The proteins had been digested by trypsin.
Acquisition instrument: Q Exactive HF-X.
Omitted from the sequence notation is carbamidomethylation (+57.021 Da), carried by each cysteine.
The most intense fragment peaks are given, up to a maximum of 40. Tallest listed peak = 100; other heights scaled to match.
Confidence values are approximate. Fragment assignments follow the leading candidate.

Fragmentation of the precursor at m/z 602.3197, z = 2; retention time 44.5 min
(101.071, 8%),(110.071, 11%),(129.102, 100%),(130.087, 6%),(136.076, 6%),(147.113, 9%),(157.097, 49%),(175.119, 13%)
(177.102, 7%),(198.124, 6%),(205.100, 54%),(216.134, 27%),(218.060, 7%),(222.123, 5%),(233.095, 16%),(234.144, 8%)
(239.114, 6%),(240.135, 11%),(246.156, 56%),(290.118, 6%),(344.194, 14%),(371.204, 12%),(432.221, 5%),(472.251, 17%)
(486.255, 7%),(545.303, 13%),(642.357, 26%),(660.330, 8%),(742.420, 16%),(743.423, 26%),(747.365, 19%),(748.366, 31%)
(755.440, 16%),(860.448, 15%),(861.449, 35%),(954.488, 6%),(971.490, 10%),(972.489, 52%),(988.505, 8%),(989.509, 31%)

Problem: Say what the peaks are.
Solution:
175.119	y1+
246.156	y2+
432.221	y4+
545.303	y5+
660.330	y6+
747.365	y7+
860.448	y8+
988.505	y9+
216.134	b2+
344.194	b3+
198.124	b2-H2O+
101.071	Imm-Q

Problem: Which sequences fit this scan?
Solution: SKQLSDIADAR - secure

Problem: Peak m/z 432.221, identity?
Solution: The ion y4+ accounts for m/z 432.221: the last 4 residues (ADAR), charge 1+.